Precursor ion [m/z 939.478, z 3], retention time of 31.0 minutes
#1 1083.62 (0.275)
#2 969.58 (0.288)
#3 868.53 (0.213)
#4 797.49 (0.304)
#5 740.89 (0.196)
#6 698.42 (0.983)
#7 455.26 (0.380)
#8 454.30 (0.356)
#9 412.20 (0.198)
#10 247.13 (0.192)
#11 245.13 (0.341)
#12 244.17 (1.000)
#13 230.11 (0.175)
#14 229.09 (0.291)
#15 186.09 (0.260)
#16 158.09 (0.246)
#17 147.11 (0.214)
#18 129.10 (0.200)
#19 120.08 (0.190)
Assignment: NATQTTLTEGGNGLNNFNTAVPFPIPK (confidence 90%)
Elemental formula: C124H194N34O41
Calculated monoisotopic mass: 2815.4141 Da
Precursor neutral mass: 2815.412 Da
Peak labels: 147.11 y1; 244.17 y2; 454.30 y4; 698.42 y6; 797.49 y7; 868.53 y8; 969.58 y9; 1083.62 y10; 186.09 b2; 129.10 y1-18; 158.09 a2; 229.09 internal NN; 230.11 internal TQ; 245.13 internal PF; 455.26 internal PFPI; 120.08 F immonium

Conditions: Recorded for this sample: material: biological traces on historical clothing; extract: SDS-PAGE single band, trypsin digest. Digestion: trypsin. Run on Orbitrap Astral.